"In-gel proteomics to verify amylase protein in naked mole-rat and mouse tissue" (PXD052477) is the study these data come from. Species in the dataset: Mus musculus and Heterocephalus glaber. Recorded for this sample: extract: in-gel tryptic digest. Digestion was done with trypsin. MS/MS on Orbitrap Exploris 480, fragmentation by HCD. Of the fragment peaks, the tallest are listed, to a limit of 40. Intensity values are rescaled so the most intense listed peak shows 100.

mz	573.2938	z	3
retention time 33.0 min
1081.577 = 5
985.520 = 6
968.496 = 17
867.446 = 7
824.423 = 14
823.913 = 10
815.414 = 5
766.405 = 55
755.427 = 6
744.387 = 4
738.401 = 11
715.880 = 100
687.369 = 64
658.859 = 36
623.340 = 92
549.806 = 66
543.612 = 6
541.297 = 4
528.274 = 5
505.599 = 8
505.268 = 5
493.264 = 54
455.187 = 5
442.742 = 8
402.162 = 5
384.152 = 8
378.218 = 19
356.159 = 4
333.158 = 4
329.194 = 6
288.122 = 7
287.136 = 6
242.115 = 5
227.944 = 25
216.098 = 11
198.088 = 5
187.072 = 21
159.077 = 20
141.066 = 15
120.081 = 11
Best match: ADTGGAFLTEGGGVRGPR
ID confidence: very high
Modified residues: none | Elemental formula: C72H116N24O25 | Monoisotopic mass: 1716.8543 Da | Share of listed intensity explained: 87% | Cleavages seen: 11 of 17 | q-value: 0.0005 | Neutral mass: 1716.860 Da | Order taken from the database: G11-R15, G16-R18
Assigned peaks: 329.194 [y3], 755.427 [y8], 378.218 [y8(2+)], 442.742 [y9(2+)], 985.520 [y10], 493.264 [y10(2+)], 549.806 [y11(2+)], 623.340 [y12(2+)], 658.859 [y13(2+)], 687.369 [y14(2+)], 715.880 [y15(2+)], 766.405 [y16(2+)], 823.913 [y17(2+)], 187.072 [b2], 288.122 [b3], 402.162 [b5], 738.401 [y8-NH3], 867.446 [y9-NH3], 968.496 [y10-NH3], 1081.577 [y11-NH3], 541.297 [y11-NH3(2+)], 384.152 [b5-H2O], 455.187 [b6-H2O], 159.077 [a2], 198.088 [int. TGG-H2O], 216.098 [int. TGG], 287.136 [int. TGGA], 333.158 [int. GGAF], 120.081 [F immonium]